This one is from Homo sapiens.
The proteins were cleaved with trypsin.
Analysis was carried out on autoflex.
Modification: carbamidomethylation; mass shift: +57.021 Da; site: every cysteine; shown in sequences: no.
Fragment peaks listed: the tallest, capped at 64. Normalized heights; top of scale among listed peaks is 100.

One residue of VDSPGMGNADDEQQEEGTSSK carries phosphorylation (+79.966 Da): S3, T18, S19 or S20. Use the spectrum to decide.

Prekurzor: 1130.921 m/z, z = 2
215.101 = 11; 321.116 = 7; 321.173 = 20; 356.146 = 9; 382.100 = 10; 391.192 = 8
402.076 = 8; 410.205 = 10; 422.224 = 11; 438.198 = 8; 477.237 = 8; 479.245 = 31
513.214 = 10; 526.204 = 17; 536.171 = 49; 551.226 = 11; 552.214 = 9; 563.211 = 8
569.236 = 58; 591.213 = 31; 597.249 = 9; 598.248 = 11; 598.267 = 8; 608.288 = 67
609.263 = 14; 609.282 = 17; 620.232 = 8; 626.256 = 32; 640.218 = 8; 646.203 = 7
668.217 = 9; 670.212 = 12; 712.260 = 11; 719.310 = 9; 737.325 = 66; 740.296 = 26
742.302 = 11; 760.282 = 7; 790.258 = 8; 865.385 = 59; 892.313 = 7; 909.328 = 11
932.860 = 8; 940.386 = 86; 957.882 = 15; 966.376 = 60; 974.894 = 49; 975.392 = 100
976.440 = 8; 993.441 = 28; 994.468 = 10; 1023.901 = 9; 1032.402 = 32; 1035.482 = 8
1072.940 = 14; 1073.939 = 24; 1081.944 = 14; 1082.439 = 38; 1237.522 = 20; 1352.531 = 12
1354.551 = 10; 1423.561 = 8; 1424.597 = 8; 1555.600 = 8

The modification is located at S3, i.e. VDS[Phospho]PGMGNADDEQQEEGTSSK. The modification must be on S3, not on T18, to fit y6 at 608.288, y7 at 737.325 and y18²⁺ at 940.386. S3 fits y6 at 608.288, y7 at 737.325 and y18²⁺ at 940.386; the alternative, S19, fails to. A fit to y6 at 608.288, y7 at 737.325 and y18²⁺ at 940.386 is obtained with S3 and not with S20.

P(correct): 0.99
Fragment assignments: 215.101 b2; 321.173 y3; 382.100 b3; 422.224 y4; 438.198 b5-H3PO4; 479.245 y5; 536.171 b5; 569.236 b6-H3PO4; 608.288 y6; 626.256 b7-H3PO4; 719.310 y7-H2O; 737.325 y7; 740.296 b8-H3PO4; 865.385 y8; 909.328 b9; 940.386 y18²⁺; 974.894 y19-H3PO4²⁺; 975.392 y19-H3PO4²⁺ iso1; 976.440 y9-NH3; 993.441 y9; 1023.901 y19²⁺; 1032.402 y20-H3PO4²⁺; 1081.944 precursor-H3PO4²⁺; 1237.522 y11; 1352.531 y12; 1423.561 y13; 1555.600 b15-H3PO4